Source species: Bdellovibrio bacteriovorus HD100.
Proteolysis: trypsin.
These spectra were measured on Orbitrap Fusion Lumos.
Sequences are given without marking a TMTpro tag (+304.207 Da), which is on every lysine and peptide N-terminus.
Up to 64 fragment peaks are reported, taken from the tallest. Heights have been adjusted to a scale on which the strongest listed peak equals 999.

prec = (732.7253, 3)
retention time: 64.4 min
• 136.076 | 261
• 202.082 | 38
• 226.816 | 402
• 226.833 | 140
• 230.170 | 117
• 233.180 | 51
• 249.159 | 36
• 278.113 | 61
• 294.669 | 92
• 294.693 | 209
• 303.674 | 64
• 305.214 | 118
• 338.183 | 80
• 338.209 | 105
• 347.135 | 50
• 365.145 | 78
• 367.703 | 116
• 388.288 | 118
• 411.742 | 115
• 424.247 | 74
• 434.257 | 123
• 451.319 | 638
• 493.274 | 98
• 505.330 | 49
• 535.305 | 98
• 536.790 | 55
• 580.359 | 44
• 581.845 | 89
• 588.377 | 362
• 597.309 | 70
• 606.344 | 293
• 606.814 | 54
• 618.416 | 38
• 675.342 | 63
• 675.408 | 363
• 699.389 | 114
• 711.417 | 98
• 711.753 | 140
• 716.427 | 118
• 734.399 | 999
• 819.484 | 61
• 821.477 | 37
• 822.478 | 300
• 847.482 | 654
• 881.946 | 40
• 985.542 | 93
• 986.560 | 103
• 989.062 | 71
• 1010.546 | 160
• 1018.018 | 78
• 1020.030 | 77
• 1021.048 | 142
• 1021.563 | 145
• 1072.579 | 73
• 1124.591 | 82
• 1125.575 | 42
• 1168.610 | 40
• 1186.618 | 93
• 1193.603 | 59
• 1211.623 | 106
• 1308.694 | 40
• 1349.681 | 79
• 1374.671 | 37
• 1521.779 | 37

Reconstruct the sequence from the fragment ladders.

Given a precursor m/z of 732.7253 and a charge of 3+, the neutral mass equals 2195.154 Da.

In the y series, reading runs from the C-terminus and begins at water plus a proton (19.018):
y1 451.319: +432.301 = K(+304.21)
y2 588.377: +137.058 = H
y3 675.408: +87.031 = S
y4 822.478: +147.070 = F
y5 985.542: +163.064 = Y
y6 1072.579: +87.037 = S
y7 1186.618: +114.039 = N
y8 1349.681: +163.063 = Y
Between the last y ion and the whole peptide (MH+): 846.48 = a gap, not read here

The b ions, taken from the N-terminus, build up from a proton (1.007):
b1 434.257: +433.250 = E with the terminal +304.21
b2 535.305: +101.048 = T
b3 606.344: +71.039 = A
b4 734.399: +128.055 = Q
b5 847.482: +113.083 = L/I
b6 1010.546: +163.064 = Y
b7 1124.591: +114.045 = N
b8 1211.623: +87.032 = S

The peptide assignment is ETAQIYNSYFSHK, for which the calculated mass is 2195.151 Da. Caveat: nothing in these steps tells L from I.

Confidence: almost certain
Fragment annotation: 734.399 b4, 847.482 b5, 451.319 y1, 675.408 y3, 588.377 y2, 822.478 y4, 606.344 b3, 136.076 imm. Y, 294.693 y2++, 1010.546 b6, 434.257 b1, 305.214 tag ion, 411.742 y4++, 1211.623 b8, 338.209 y3++, 493.274 y5++, 535.305 b2, 1186.618 y7, 985.542 y5, 1124.591 b7, 1349.681 y8, 365.145 int YNS, 1072.579 y6, 675.342 y8++, 819.484 a5, 278.113 int YN, 1193.603 b8-H2O, 536.790 y6++, 347.135 int YNS-H2O, 1168.610 y7-H2O, 202.082 int NS